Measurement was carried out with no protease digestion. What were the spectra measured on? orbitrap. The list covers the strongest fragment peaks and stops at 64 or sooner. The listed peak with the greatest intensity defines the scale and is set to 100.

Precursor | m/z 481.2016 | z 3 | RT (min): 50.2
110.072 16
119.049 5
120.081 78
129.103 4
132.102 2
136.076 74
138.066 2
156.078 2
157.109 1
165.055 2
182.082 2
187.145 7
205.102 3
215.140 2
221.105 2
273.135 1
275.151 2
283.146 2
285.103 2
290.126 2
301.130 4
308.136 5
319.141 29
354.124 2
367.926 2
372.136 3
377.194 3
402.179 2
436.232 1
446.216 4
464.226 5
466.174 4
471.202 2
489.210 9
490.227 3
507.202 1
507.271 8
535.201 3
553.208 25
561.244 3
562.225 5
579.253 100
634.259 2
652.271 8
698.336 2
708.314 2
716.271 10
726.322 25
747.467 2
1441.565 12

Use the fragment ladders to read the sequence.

Precursor m/z 481.2016 at 3+ works out to 1440.583 Da neutral mass.

y ladder, starting at 19.018 for water plus a proton, read from the C-terminus:
y1 182.082: +163.064 = Y
y2 319.141: +137.059 = H
y3 466.174: +147.033 = M(+15.99)
y4 553.208: +87.034 = S
y5 716.271: +163.063 = Y
End of the y ladder to MH+: 725.32 = residues not identified by this step

In the b series, reading runs from the N-terminus and begins at a proton (1.007):
b ion 377.194: +376.187 = residues not identified by this step
b ion 464.226: +87.032 = S
b ion 579.253: +115.027 = D
b ion 726.322: +147.069 = F

Combined: {376.187}SDFYSM[Oxidation]HY. These steps give only the mass of each gap.

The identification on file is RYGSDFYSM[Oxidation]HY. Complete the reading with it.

RYG accounts for the 376.187 gap (calc. 376.186).
Total: 1440.577 Da calculated, 1440.583 Da from the precursor.

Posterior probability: 0.99
Ions assigned: 182.082 is y1, 319.141 is y2, 466.174 is y3, 553.208 is y4, 716.271 is y5, 377.194 is b3, 464.226 is b4, 579.253 is b5, 726.322 is b6, 562.225 is b9²⁺, 301.130 is y2-H2O, 402.179 is y3-CH4SO, 489.210 is y4-CH4SO, 535.201 is y4-H2O, 652.271 is y5-CH4SO, 446.216 is b4-H2O, 561.244 is b5-H2O, 708.314 is b6-H2O, 436.232 is a4, 285.103 is internal-M[Oxidation]H, 354.124 is internal-SM[Oxidation]H-H2O, 372.136 is internal-SM[Oxidation]H, 110.072 is H immonium, 120.081 is F immonium, 136.076 is Y immonium